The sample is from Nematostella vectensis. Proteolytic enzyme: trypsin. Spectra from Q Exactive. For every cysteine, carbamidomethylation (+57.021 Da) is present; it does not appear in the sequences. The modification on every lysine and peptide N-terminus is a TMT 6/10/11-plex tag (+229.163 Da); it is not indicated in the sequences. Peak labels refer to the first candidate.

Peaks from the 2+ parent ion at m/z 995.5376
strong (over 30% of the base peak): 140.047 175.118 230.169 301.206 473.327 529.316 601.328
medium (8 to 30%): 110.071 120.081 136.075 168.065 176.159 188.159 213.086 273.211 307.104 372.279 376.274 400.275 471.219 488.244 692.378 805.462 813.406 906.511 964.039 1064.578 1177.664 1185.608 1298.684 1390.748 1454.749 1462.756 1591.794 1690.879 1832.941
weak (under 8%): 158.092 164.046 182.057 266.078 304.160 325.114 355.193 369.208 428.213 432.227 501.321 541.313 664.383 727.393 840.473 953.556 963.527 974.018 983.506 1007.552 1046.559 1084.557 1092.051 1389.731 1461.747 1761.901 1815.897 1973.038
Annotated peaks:
  175.118 y1 +R
  304.160 y2 +E
  488.244 y4 +PS
  601.328 y5 +L
  813.406 y7 +PD
  983.506 y9 +GI
  1084.557 y10 +T
  1185.608 y11 +T
  1298.684 y12 +L
  1461.747 y13 +Y
  301.206 b1 +A
  400.275 b2 +V
  529.316 b3 +E
  692.378 b4 +Y
  805.462 b5 +L
  906.511 b6 +T
  1007.552 b7 +T
  1064.578 b8 +G
  1177.664 b9 +I
  1389.731 b11 +PD
  158.092 y1-NH3
  471.219 y4-NH3
  1046.559 b8-H2O
  273.211 a1
  372.279 a2
  501.321 a3
  664.383 a4
  213.086 internal-PD
  136.075 immonium Y
  230.169 tag ion
Proposed sequence: AVEYLTTGIPDLPSER
Assignment confidence: very high, 99%
Precursor error: -0.8 ppm | Intensity explained: 61% | Protein's organism: Nematostella vectensis | Observed mass: 1989.061 Da